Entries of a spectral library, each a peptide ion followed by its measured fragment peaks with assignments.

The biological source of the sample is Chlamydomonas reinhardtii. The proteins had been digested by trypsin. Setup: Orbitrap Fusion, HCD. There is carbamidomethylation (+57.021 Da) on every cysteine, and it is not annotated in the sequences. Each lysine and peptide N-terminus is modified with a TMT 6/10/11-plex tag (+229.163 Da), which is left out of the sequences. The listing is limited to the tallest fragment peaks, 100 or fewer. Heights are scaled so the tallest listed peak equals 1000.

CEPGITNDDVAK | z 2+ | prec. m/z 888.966
```text
136.836 15
139.851 29
155.081 21 (internal-PG)
155.126 19
173.149 57
173.462 22
173.482 35
176.160 38
186.153 31
188.159 18
222.231 20
230.171 508 (intact tag)
299.192 19
301.243 32
329.240 54
351.203 28
362.207 138 (a1)
369.215 15 (internal-PGIT)
375.274 16
376.276 337 (y1)
389.196 21
390.201 409 (b1)
428.235 32
446.153 20 (internal-TNDD)
447.314 307 (y2)
490.249 16
491.249 352 (a2)
518.239 43
519.244 1000 (b2)
545.380 17
546.383 478 (y3)
598.285 41 (b3-H2O)
616.298 54 (b3)
629.843 74 (y10++)
660.406 23
661.409 404 (y4)
673.318 138 (b4)
694.371 18 (y11++)
713.307 59
741.399 15
758.410 180 (a5)
776.440 102 (y5)
784.385 16
785.397 18
786.403 275 (b5)
810.393 27
811.911 26
812.388 30
834.914 101
843.449 71
858.446 17
859.449 26
865.968 22
866.455 30
866.964 127
869.449 28
871.452 34
873.466 40
874.435 18
879.470 40
879.960 311 (parent-H2O++)
883.416 15
901.425 18
904.465 18
973.507 28
990.516 20
991.527 427 (y7)
1001.491 62 (b7)
1029.518 33
1086.560 18
1101.562 54
1103.565 24
1104.583 111
1105.616 37
1115.518 15
1116.522 299 (b8)
1133.554 15
1161.633 108 (y9)
1213.544 20 (b9-H2O)
1230.559 31
1231.548 442 (b9)
1240.676 43 (y10-H2O)
1241.665 44 (y10-NH3)
1257.680 32
1258.686 917 (y10)
1302.628 22 (a10)
1330.617 138 (b10)
1340.578 37
1369.709 47 (y11-H2O)
1387.726 115 (y11)
1401.654 112 (b11)
1419.658 37
1420.686 15
1547.751 53
1601.803 17
1619.812 56
1620.785 25
1621.814 30
1622.809 88
1623.784 31
```
ID confidence: confident